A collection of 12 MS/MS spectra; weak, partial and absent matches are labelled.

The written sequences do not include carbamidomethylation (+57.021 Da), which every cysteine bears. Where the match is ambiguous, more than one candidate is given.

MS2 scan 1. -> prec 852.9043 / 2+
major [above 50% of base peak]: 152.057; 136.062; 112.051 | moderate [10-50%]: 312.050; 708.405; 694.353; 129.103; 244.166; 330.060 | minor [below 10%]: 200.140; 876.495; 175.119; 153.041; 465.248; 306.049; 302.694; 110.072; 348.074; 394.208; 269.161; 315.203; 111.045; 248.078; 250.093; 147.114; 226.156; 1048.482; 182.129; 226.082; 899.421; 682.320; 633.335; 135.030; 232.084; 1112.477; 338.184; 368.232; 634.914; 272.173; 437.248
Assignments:
147.114  y(1)
244.166  y(2)
315.203  y(3)
708.405  y(7)
876.495  y(9)
200.140  b(2)
129.103  y(1)-H2O
226.156  y(2)-H2O
182.129  b(2)-H2O
269.161  b(3)-H3PO4
368.232  b(4)-H3PO4
Best match: AKS[Phospho]VSEM[Oxidation]PAPPAQAPK
Probability: 0.60
Other possibilities: AKSVS[Phospho]EM[Oxidation]PAPPAQAPK (confidence 0.40)
The site of the modification is ambiguous.

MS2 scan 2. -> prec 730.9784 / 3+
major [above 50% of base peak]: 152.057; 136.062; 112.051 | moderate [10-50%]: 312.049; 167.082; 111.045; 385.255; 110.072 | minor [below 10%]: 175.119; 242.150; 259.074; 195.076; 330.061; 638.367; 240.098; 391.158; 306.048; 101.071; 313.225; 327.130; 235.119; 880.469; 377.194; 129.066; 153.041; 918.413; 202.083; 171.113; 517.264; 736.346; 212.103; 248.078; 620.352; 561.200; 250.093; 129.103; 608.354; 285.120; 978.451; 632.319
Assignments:
175.119  y(1)
385.255  y(3)
736.346  y(6)
978.451  y(9)
259.074  b(2)
561.200  b(5)
638.367  y(6)-H3PO4
880.469  y(9)-H3PO4
195.076  b(2)-CH4SO
101.071  immonium Q
110.072  immonium H
Best match: [Gln->pyro-Glu]-QM[Oxidation]SNTQSTAHQGNAPSS[Phospho]PLR
Probability: 0.70
Other possibilities: [Gln->pyro-Glu]-QM[Oxidation]SNTQSTAHQGNAPS[Phospho]SPLR (confidence 0.20)
The site of the modification is ambiguous.

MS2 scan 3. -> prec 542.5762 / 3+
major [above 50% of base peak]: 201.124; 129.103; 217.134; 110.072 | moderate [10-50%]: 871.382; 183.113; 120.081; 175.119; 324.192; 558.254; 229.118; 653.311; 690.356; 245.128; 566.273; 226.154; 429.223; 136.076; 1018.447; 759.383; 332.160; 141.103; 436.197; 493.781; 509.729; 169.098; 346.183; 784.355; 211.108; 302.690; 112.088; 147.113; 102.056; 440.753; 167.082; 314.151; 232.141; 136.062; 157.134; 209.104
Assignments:
175.119  y(1)
232.141  y(2)
346.183  y(3)
229.118  b(2)
429.223  y(4)-H3PO4
566.273  y(5)-H3PO4
653.311  y(6)-H3PO4
784.355  y(7)-H3PO4
871.382  y(8)-H3PO4
436.197  y(8)-H3PO4++
1018.447  y(9)-H3PO4
509.729  y(9)-H3PO4++
558.254  y(10)-H3PO4++
211.108  b(2)-H2O
324.192  b(3)-H2O
102.056  a(1)
201.124  a(2)
141.103  AP-CO internal
169.098  AP internal
217.134  PF-CO internal
245.128  PF internal
314.151  PFS-H2O internal
332.160  PFS internal
110.072  immonium H
112.088  immonium R-NH3
120.081  immonium F
Best match: EVLAPFSMSHT[Phospho]NGR
Probability: 0.85
Other possibilities: EVLAPFSMS[Phospho]HTNGR (confidence 0.10)
The site of the modification is ambiguous.
Bond coverage: 4 of 13

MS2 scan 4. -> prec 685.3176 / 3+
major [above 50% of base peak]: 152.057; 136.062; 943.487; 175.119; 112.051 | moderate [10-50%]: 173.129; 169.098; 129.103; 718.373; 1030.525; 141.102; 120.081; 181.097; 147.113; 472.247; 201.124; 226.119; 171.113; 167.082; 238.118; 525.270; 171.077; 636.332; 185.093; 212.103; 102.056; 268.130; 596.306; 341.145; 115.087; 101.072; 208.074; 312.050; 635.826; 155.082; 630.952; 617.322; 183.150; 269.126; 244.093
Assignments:
175.119  y(1)
617.322  y(5)
718.373  y(6)
943.487  y(8)
472.247  y(8)++
1030.525  y(9)
171.077  b(2)-H3PO4
101.072  immonium Q
102.056  immonium E
Best match: TS[Phospho]TSIAANPTSPQTEEAIR
Probability: 0.50
Other possibilities: TSTS[Phospho]IAANPTSPQTEEAIR (confidence 0.15); T[Phospho]STSIAANPTSPQTEEAIR (confidence 0.10); TST[Phospho]SIAANPTSPQTEEAIR (confidence 0.05)
The site of the modification is ambiguous.

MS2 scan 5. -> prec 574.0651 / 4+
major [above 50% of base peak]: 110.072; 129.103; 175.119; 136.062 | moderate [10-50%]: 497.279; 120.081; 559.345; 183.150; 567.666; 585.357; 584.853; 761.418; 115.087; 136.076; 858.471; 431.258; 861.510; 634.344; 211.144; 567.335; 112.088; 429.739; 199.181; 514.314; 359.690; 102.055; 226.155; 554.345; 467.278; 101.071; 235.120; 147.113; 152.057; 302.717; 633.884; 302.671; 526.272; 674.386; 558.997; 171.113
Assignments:
175.119  y(1)
674.386  y(6)
761.418  y(7)
858.471  y(8)
429.739  y(8)++
633.884  b(12)-H3PO4++
171.113  a(2)
112.088  immonium R-NH3
Best match: TPKPRKT[Phospho]PPPLAAPSDTVLAR
Probability: 0.65
Other possibilities: T[Phospho]PKPRKTPPPLAAPSDTVLAR (confidence 0.25)
The site of the modification is ambiguous.

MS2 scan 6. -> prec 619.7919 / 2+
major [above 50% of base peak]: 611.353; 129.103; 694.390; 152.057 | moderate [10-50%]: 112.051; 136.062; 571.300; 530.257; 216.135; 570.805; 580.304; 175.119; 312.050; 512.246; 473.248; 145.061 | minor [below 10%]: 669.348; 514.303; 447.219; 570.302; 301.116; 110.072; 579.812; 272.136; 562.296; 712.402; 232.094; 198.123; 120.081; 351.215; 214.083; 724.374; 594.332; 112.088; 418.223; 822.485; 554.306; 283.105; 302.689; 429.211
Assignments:
514.303  y(4)
611.353  y(5)
145.061  b(2)
232.094  b(3)
447.219  b(5)
594.332  y(5)-NH3
694.390  y(6)-H3PO4
822.485  y(7)-H3PO4
214.083  b(3)-H2O
301.116  b(4)-H2O
429.211  b(5)-H2O
530.257  b(6)-H3PO4
724.374  b(8)-H3PO4
570.805  p-H3PO4++
351.215  PPR internal
112.088  immonium R-NH3
Best match: SGSSKT[Phospho]PPRIE
Probability: 0.90
Other possibilities: SGSS[Phospho]KTPPRIE (confidence 0.05)
The site of the modification is ambiguous.
Bond coverage: 5 of 10

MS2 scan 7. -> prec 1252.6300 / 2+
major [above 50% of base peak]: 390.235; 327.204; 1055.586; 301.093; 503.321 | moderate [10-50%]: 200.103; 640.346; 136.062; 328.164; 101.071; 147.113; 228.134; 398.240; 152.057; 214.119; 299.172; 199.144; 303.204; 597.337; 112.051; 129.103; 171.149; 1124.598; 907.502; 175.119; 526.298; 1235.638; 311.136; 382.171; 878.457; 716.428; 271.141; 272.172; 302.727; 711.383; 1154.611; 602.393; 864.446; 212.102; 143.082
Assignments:
147.113  y(1)
303.204  y(3)
390.235  y(4)
503.321  y(5)
602.393  y(6)
716.428  y(7)
1055.586  y(10)
199.144  b(2)
327.204  b(3)
398.240  b(4)
526.298  b(5)
597.337  b(6)
1154.611  b(11)
129.103  y(1)-H2O
1124.598  y(11)-H3PO4
171.149  a(2)
200.103  QA internal
214.119  NV internal
228.134  VQ internal
271.141  AQA internal
299.172  VQA internal
328.164  QAQ internal
101.071  immonium Q
Best match: VVQAQATQQTVQS[Phospho]PQNNVISGVK
Probability: 0.98
Bond coverage: 13 of 22

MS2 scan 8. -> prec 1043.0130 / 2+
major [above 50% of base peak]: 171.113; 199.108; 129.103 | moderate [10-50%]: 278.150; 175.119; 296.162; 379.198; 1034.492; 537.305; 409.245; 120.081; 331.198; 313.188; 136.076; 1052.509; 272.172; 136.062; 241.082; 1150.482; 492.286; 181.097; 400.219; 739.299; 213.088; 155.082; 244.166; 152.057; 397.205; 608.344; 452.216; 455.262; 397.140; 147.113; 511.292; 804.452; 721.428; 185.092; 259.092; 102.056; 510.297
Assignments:
147.113  y(1)
331.198  y(3)
739.299  y(7)
1150.482  y(11)
199.108  b(2)
296.162  b(3)
397.205  b(4)
510.297  b(5)
129.103  y(1)-H2O
313.188  y(3)-H2O
400.219  y(4)-H3PO4
1052.509  y(11)-H3PO4
181.097  b(2)-H2O
278.150  b(3)-H2O
379.198  b(4)-H2O
492.286  b(5)-H2O
804.452  b(8)-H2O
171.113  a(2)
1034.492  p-NH3++
155.082  GP internal
185.092  PS internal
213.088  PD internal
409.245  PPTI internal
511.292  PTIQA internal
537.305  PPTIQ internal
608.344  PPTIQA internal
Best match: TPPTIQAILPDQAGPSS[Phospho]PSK
Probability: 0.85
Bond coverage: 8 of 19

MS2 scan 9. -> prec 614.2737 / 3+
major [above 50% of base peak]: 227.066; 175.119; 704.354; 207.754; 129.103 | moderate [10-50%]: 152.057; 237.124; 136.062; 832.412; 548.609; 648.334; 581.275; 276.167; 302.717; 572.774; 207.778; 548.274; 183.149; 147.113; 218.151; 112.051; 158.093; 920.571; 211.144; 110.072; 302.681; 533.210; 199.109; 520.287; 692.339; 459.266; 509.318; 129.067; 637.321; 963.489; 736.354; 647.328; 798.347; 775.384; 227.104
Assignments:
175.119  y(1)
459.266  y(4)
647.328  y(6)
704.354  y(7)
775.384  y(8)
832.412  y(9)
158.093  y(1)-NH3
533.210  b(5)-H3PO4
798.347  b(8)-H3PO4
Best match: SM[Oxidation]TNT[Phospho]PPALGAGGMVNAR
Probability: 0.55
Other possibilities: S[Phospho]M[Oxidation]TNTPPALGAGGMVNAR (confidence 0.30); SM[Oxidation]T[Phospho]NTPPALGAGGMVNAR (confidence 0.05)
The site of the modification is ambiguous.

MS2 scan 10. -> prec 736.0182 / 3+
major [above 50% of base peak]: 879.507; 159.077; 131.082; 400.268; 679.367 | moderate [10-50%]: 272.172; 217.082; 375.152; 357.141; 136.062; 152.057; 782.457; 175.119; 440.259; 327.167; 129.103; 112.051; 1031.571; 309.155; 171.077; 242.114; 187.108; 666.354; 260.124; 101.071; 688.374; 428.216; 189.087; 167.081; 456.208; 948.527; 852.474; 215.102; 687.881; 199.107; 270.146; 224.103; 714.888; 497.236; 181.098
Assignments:
175.119  y(1)
272.172  y(2)
400.268  y(3)
782.457  y(7)
879.507  y(8)
440.259  y(8)++
159.077  b(2)
260.124  b(3)
375.152  b(4)
948.527  y(9)-H3PO4
688.374  y(13)-H3PO4++
242.114  b(3)-H2O
357.141  b(4)-H2O
456.208  b(5)-H2O
131.082  a(2)
171.077  ST-H2O internal
181.098  PT-H2O internal
187.108  VS internal
189.087  ST internal
199.107  PT internal
215.102  DV internal
217.082  TD internal
270.146  TAP internal
309.155  PTQ-H2O internal
327.167  PTQ internal
428.216  PTQT internal
101.071  immonium Q
Best match: SATDVSTAPTQTS[Phospho]PPGLDKPR
Probability: 0.95
Bond coverage: 8 of 20

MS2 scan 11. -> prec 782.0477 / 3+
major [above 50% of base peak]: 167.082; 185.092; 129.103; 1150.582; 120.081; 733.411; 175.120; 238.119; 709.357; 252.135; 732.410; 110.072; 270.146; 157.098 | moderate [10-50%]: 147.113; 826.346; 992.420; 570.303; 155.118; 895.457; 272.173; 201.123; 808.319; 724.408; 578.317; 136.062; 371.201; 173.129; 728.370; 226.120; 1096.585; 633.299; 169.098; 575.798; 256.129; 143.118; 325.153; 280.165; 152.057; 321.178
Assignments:
147.113  y(1)
321.178  y(3)
578.317  y(6)
709.357  y(7)
895.457  y(9)
1150.582  y(12)
575.798  y(12)++
826.346  b(8)
129.103  y(1)-H2O
570.303  b(6)-H3PO4
728.370  b(8)-H3PO4
992.420  b(10)-H2O
1096.585  b(12)-H3PO4
238.119  SAP-H2O internal
256.129  SAP internal
Best match: TGRSS[Phospho]VSAPSIAPSASVMSVASSK
Probability: 0.35
Other possibilities: TGRS[Phospho]SVSAPSIAPSASVMSVASSK (confidence 0.30); T[Phospho]GRSSVSAPSIAPSASVMSVASSK (confidence 0.15); TGRSSVS[Phospho]APSIAPSASVMSVASSK (confidence 0.10)
The site of the modification is ambiguous.

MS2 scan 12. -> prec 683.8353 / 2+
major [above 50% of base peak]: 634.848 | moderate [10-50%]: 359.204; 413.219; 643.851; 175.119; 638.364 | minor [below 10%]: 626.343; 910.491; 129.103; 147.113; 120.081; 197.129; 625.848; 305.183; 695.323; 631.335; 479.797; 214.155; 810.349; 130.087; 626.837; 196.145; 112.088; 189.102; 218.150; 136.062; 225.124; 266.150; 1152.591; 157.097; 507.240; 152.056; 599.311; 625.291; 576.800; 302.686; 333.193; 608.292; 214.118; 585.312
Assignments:
175.119  y(1)
359.204  y(3)
157.097  b(2)
214.118  b(3)
631.335  b(6)
638.364  y(6)-H3PO4
585.312  y(11)-H3PO4++
625.291  y(11)-H2O++
910.491  b(9)-H3PO4
129.103  a(2)
634.848  p-H3PO4++
112.088  immonium R-NH3
120.081  immonium F
Best match: VGGFNRPLS[Phospho]PSR
Probability: 0.99
Bond coverage: 5 of 11

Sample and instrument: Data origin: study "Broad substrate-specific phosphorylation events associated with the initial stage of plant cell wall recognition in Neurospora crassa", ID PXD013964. The biological source of the sample is Neurospora crassa. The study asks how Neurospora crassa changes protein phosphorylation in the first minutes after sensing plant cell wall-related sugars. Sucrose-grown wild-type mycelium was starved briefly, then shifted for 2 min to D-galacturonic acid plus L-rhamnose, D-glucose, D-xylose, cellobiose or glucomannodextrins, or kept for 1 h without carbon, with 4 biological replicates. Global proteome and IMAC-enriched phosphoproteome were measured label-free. For digestion, trypsin was used. Instrument | Q Exactive.